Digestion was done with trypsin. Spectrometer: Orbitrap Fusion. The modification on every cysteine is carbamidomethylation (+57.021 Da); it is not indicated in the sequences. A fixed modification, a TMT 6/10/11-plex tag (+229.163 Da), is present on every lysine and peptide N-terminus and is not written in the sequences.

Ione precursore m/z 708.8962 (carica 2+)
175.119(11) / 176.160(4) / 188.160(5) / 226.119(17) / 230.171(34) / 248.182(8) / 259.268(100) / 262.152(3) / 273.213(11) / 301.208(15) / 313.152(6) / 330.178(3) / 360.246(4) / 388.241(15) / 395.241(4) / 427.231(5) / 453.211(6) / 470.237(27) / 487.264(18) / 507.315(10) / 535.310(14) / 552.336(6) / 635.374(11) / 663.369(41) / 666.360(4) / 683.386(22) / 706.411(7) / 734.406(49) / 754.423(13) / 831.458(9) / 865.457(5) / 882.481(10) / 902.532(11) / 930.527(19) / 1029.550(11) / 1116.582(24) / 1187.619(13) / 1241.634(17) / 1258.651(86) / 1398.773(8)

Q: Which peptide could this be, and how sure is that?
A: ASFQAPVPQSR (confident, 99%)

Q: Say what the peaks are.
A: 175.119 -> y1+ | 226.119 -> internal-PQ | 230.171 -> tag ion | 262.152 -> y2+ | 273.213 -> a1+ | 301.208 -> b1+ | 313.152 -> internal-PQS | 360.246 -> a2+ | 388.241 -> b2+ | 470.237 -> y4-NH3+ | 487.264 -> y4+ | 507.315 -> a3+ | 535.310 -> b3+ | 635.374 -> a4+ | 663.369 -> b4+ | 666.360 -> y6-NH3+ | 683.386 -> y6+ | 706.411 -> a5+ | 734.406 -> b5+ | 754.423 -> y7+ | 831.458 -> b6+ | 865.457 -> y8-NH3+ | 882.481 -> y8+ | 902.532 -> a7+ | 930.527 -> b7+ | 1029.550 -> y9+ | 1116.582 -> y10+